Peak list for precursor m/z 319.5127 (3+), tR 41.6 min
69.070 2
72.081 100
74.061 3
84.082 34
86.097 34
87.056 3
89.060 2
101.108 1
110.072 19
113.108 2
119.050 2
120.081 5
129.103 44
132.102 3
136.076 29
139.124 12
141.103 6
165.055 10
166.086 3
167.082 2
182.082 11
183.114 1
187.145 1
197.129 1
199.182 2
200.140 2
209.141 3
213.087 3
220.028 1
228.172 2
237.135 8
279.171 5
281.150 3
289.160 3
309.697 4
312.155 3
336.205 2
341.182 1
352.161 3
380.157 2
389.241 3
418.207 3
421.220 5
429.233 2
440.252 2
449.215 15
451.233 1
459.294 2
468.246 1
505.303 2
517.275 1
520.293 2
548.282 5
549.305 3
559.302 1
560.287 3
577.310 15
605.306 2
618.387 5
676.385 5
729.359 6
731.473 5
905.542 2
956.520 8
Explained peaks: 72.08: V immonium; 84.08: K-NH3 immonium; 101.11: K immonium; 110.07: H immonium; 136.08: Y immonium; 182.08: y1; 228.17: b2; 281.15: y2; 312.16: int. PDV; 336.21: int. VHV; 341.18: int. KPD; 352.16: int. DVH; 418.21: y3; 429.23: y7²⁺; 440.25: b4; 449.22: int. PDVH; 451.23: int. DVHV; 517.28: y4; 548.28: int. PDVHV; 676.39: b6; 729.36: y6; 956.52: p
Sequences that fit:
1) VKPDVHVY (high)
Mass error: +3.7 ppm
Matched intensity: 54%
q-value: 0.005
Source protein: Adaptin ear-binding coat-associated protein 2 (NECAP2, Q9NVZ3)
Measured neutral mass: 955.516 Da

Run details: The sample was prepared from Homo sapiens. Experimental condition: extract: MHC class I immunoprecipitated peptides. A protease was not used on the sample before the peptides were measured. Instrument of acquisition: orbitrap.